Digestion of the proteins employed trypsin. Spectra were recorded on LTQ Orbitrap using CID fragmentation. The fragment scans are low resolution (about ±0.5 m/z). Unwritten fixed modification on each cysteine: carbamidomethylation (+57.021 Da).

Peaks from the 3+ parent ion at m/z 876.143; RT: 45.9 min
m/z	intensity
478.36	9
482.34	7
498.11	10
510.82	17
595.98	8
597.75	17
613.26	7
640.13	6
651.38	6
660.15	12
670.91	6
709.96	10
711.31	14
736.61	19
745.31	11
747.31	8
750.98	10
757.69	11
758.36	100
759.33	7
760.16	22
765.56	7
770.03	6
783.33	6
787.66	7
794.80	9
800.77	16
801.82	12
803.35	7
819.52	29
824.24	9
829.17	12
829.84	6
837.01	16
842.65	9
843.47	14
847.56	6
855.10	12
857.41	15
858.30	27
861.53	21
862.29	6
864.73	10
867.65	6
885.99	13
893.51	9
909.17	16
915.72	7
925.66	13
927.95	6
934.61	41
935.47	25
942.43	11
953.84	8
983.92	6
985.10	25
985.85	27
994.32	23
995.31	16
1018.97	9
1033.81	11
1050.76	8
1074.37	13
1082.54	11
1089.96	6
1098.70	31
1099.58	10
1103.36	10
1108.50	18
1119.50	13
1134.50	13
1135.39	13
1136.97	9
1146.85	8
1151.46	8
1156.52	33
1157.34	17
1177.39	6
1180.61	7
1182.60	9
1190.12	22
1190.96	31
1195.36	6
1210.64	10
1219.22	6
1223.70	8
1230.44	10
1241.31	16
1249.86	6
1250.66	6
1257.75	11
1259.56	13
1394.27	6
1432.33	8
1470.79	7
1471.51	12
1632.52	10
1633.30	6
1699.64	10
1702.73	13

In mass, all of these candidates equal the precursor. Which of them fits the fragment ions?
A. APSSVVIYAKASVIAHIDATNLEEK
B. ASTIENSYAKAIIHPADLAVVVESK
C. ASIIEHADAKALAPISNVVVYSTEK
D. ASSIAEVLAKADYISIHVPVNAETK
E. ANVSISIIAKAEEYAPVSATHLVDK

D, which is ASSIAEVLAKADYISIHVPVNAETK. How many b and y ions does each candidate match? 1 for A, 5 for B, 7 for C, 21 for D and 3 for E.

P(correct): 0.99
Peak labels: y11^2 at 597.75; b13^2 at 660.15; y7 at 758.36; y7 M+1 at 759.33; y15^2 at 829.17; y8 at 857.41; b18^2 at 934.61; y18^2 at 985.10; y9 at 994.32; y9 M+1 at 995.31; y20^2 at 1098.70; y21^2 at 1134.50; b12 at 1156.52; b12 M+1 at 1157.34; b23^2 at 1190.12; y22^2 at 1190.96; y13 at 1470.79